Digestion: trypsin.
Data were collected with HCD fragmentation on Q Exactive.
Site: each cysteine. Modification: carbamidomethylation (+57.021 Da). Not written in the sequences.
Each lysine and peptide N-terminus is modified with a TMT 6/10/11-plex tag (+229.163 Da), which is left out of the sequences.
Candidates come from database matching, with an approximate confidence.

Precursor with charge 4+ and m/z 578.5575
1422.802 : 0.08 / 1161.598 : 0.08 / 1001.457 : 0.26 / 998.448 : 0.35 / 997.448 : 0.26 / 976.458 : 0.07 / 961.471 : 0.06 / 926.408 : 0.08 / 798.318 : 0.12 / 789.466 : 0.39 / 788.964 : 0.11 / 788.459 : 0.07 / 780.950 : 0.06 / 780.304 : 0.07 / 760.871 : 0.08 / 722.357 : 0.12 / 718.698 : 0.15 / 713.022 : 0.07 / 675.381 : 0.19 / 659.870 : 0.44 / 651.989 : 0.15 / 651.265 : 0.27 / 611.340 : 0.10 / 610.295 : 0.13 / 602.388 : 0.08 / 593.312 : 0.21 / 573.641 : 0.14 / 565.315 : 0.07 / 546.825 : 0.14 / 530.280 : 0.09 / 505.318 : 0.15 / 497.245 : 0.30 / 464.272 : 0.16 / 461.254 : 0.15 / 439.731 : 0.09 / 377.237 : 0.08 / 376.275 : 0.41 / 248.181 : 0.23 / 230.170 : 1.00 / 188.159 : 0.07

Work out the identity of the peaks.
230.170 -> tag ion; 376.275 -> y1; 377.237 -> b1; 439.731 -> b5++; 464.272 -> b2; 497.245 -> b6++; 546.825 -> y7++; 565.315 -> a3; 573.641 -> y12+++; 593.312 -> b3; 610.295 -> b8++; 611.340 -> y8++; 659.870 -> y9++; 675.381 -> y3-NH3; 722.357 -> b4; 760.871 -> b11++; 976.458 -> b6-NH3

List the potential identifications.
* FSEERDPELSTVCRK - almost certain

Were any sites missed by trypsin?
Missed after R5 and R14; count 2.

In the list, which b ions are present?
b1, b2, b3, b4, b5, b6, b8 and b11.

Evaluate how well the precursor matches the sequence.
The deviation from the calculated m/z of 578.5584 is -1.5 ppm.